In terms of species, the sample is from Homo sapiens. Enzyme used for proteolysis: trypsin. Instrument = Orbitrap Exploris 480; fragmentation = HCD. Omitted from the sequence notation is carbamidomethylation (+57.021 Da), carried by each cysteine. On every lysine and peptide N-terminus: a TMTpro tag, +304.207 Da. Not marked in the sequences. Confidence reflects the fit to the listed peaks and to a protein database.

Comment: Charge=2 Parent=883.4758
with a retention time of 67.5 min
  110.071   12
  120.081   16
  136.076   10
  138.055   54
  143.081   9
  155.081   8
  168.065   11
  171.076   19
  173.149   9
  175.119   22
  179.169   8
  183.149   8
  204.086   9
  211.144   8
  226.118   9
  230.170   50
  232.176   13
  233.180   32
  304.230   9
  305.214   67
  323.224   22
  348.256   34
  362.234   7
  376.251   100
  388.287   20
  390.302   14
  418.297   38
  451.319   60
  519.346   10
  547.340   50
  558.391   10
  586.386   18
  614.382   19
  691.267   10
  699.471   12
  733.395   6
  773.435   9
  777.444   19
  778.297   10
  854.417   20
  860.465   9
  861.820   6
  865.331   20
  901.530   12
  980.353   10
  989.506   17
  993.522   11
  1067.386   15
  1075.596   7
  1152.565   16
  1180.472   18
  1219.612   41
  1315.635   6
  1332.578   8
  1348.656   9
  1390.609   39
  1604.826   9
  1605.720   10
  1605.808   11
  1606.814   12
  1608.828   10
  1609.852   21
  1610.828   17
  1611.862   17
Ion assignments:
Imm-Y 136.076
tag ion 305.214
a1 390.302
b1 418.297
y1 451.319
a2 519.346
b2 547.340
y2 614.382
b4 773.435
y3 777.444
b5 860.465
b6 989.506
y5 993.522
b7 1152.565
y7 1219.612
b8 1315.635
y8 1348.656
Best match: LEPESEYYK
Confidence in the match: high
Could also be: none in contention
Modified residues: only the fixed ones
Molecular formula: C69[13C]14H126N12[15N]4O25
Calculated monoisotopic mass: 1764.9431 Da
Bond coverage: 7 of 8
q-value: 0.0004
Source protein: Angiopoietin-related protein 2 (ANGPTL2, Q9UKU9)
Precursor neutral mass: 1764.937 Da
Order not fixed by the main ion series: P3-E4